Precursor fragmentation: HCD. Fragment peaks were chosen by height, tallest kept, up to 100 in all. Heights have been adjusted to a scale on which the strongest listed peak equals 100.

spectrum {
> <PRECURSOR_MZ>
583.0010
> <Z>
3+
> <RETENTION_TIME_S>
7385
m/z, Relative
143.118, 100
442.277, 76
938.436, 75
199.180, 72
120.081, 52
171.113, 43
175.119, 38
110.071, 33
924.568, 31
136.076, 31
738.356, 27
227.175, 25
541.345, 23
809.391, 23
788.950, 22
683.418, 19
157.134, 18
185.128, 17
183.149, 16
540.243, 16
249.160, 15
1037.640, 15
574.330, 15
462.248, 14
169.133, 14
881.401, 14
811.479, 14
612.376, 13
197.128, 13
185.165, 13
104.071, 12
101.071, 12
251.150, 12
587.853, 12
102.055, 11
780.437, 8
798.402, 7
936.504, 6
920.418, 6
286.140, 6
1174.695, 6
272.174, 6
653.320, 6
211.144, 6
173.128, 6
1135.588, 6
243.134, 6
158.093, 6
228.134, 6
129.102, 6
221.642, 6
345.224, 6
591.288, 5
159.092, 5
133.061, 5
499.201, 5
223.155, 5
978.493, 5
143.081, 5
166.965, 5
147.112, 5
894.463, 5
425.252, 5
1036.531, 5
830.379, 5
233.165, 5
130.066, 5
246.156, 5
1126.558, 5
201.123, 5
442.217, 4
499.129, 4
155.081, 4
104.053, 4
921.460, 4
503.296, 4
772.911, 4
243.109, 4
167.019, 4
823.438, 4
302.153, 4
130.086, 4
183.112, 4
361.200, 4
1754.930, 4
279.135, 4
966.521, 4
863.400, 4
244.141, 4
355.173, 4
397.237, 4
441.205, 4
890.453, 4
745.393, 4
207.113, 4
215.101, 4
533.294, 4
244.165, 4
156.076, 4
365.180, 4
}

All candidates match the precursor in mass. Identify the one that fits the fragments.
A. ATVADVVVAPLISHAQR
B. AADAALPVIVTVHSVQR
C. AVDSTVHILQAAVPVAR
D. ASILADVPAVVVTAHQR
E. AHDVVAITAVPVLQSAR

(C)

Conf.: 0.99
What each peak is: a2 (143.118) | y4 (442.277) | b2 (171.113) | y1 (175.119) | imm(H) (110.071) | y9 (924.568) | y5 (541.345) | y15^2+ (788.950) | y7 (683.418) | y10 (1037.640) | y8 (811.479) | y6 (612.376) | imm(Q) (101.071) | y11^2+ (587.853) | y15-NH3^2+ (780.437) | b9 (936.504) | b3 (286.140) | y11 (1174.695) | y1-NH3 (158.093) | y4^2+ (221.642) | y3 (345.224) | y4-NH3 (425.252) | y2 (246.156) | b8 (823.438)